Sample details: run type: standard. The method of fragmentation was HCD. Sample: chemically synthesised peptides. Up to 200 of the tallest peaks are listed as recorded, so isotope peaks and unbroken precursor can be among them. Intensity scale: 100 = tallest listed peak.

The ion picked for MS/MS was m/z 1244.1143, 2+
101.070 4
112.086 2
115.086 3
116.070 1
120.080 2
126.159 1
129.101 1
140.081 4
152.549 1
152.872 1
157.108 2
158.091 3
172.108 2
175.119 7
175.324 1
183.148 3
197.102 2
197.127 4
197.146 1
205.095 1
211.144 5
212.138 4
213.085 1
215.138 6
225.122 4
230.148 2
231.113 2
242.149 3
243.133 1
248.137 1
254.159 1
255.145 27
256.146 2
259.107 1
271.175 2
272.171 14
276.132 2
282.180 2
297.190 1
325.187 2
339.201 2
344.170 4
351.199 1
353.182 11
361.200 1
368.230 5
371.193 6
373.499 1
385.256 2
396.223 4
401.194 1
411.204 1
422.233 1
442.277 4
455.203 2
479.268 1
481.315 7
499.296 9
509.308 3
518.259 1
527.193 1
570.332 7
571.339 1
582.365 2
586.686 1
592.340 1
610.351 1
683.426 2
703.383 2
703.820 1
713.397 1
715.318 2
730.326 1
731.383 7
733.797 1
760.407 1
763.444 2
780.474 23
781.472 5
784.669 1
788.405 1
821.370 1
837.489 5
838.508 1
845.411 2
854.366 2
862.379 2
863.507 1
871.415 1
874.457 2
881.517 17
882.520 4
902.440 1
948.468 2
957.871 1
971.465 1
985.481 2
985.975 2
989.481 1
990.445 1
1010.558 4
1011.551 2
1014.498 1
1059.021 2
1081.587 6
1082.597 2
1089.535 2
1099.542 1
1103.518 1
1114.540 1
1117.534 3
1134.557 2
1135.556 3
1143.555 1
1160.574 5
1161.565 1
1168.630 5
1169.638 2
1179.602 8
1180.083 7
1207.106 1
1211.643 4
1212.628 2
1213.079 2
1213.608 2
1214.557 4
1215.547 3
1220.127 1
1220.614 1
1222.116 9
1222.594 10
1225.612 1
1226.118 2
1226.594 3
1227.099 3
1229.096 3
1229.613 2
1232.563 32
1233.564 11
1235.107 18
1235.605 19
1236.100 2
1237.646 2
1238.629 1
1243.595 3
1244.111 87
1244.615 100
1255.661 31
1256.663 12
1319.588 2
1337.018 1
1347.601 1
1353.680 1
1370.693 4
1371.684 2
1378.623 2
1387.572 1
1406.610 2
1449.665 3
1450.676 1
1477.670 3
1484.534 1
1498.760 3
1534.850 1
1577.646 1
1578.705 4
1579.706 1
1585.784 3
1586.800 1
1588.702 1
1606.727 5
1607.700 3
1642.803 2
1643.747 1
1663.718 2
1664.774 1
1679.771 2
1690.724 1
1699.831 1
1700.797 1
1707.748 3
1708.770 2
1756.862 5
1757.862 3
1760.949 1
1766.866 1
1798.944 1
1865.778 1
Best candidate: ELQFGRGGGSQDSSAETPLAGGLPR - 99%
Elemental formula: C104H167N33O38
Theoretical neutral mass: 2486.2150 Da
Error: -0.4 ppm
Share of listed intensity explained: 78%
Bond coverage: 23 of 24
Neutral mass: 2486.214 Da
Order not fixed by the main ion series: G5-R6
Labelled peaks: 101.07 (Imm-Q), 112.09 (Imm-R-17), 120.08 (Imm-F), 157.11 (y1-18), 158.09 (y1-17), 175.12 (y1), 183.15 (PL-28 internal), 205.10 (FG internal), 211.14 (PL internal), 215.14 (a2), 225.12 (b2-18), 242.15 (LQ internal), 243.13 (b2), 248.14 (QF-28 internal), 254.16 (y2-18), 255.15 (y2-17), 256.15 (y2-17 M+1), 272.17 (y2), 276.13 (QF internal), 282.18 (PLA internal), 325.19 (GGLP internal), 339.20 (PLAG internal), 353.18 (b3-18), 361.20 (FGR internal), 368.23 (y3-17), 371.19 (b3), 385.26 (y3), 396.22 (PLAGG internal), 442.28 (y4), 499.30 (y5), 509.31 (PLAGGL internal), 518.26 (b4), 570.33 (y6), 571.34 (y6 M+1), 683.43 (y7), 703.38 (a6), 703.82 (b14^2), 730.33 (b15-18^2), 731.38 (b6), 760.41 (a7), 763.44 (y8-17), 780.47 (y8), 781.47 (y8 M+1), 788.41 (b7), 845.41 (b8), 854.37 (b17^2), 863.51 (y9-18), 874.46 (a9), 881.52 (y9), 882.52 (y9 M+1), 902.44 (b9), 948.47 (y20-17^2), 971.47 (b10-18), 985.48 (y21^2), 985.98 (y21^2 M+1), 989.48 (b10), 1010.56 (y10), 1059.02 (y22^2), 1081.59 (y11), 1082.60 (y11 M+1), 1099.54 (b11-18), 1114.54 (y23-17^2), 1117.53 (b11), 1168.63 (y12), 1169.64 (y12 M+1), 1179.60 (y24^2), 1214.56 (b12-18), 1232.56 (b12), 1233.56 (b12 M+1), 1235.11 (p-18^2), 1235.61 (p-18^2 M+1), 1236.10 (p-18^2 M+2), 1237.65 (y13-18), 1238.63 (y13-17), 1244.11 (p^2), 1244.62 (p^2 M+1), 1255.66 (y13), 1256.66 (y13 M+1), 1319.59 (b13), 1353.68 (y14-17), 1370.69 (y14), 1406.61 (b14), 1449.67 (a15), 1450.68 (a15 M+1), 1477.67 (b15), 1498.76 (y15), 1578.71 (a16), 1579.71 (a16 M+1), 1585.78 (y16), 1586.80 (y16 M+1), 1588.70 (b16-18), 1606.73 (b16), 1642.80 (y17), 1679.77 (a17), 1690.72 (b17-17), 1699.83 (y18), 1707.75 (b17), 1756.86 (y19), 1757.86 (y19 M+1)